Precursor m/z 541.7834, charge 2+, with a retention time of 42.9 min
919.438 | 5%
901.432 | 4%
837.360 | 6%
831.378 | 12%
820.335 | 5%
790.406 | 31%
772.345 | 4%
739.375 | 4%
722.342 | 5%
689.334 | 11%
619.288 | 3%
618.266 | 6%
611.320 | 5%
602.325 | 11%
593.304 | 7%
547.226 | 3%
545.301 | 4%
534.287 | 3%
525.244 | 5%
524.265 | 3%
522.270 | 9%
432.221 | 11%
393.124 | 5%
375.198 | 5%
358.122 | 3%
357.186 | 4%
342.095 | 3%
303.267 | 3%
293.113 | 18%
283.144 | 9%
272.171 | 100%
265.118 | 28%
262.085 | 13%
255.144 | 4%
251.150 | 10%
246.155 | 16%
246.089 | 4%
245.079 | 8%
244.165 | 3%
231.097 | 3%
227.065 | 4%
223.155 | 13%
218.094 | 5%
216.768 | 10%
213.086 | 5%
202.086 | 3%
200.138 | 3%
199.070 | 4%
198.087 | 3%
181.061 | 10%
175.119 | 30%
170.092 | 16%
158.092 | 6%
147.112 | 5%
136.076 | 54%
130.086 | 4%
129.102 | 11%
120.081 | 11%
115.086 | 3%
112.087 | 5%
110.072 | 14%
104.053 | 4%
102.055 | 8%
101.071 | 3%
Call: ETLQALHDR
Posterior probability: 0.90
Elemental formula: C45H75N15O16
Bond coverage: 4 of 8
Organism: Homo sapiens
Explained peaks: 101.071 (imm(Q)), 102.055 (a1), 110.072 (imm(H)), 112.087 (imm(R-NH3)), 158.092 (y1-NH3), 175.119 (y1), 213.086 (b2-H2O), 231.097 (b2), 522.270 (y4-H2O), 593.304 (y5-H2O), 611.320 (y5), 739.375 (y6)
Probably mixed in: YETSGIGEAR/2 at m/z 541.76, with 246.155 (y2), 293.113 (b2), 375.198 (y3), 432.221 (y4), 545.301 (y5), 602.325 (y6), 790.406 (y8), 837.360 (b8)

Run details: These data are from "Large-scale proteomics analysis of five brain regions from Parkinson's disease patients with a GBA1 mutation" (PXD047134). The analysed material came from Homo sapiens. Sample conditions: material: brain tissue; clinical group: control. Proteins were cut into peptides with trypsin. Instrument: Q Exactive HF, HCD.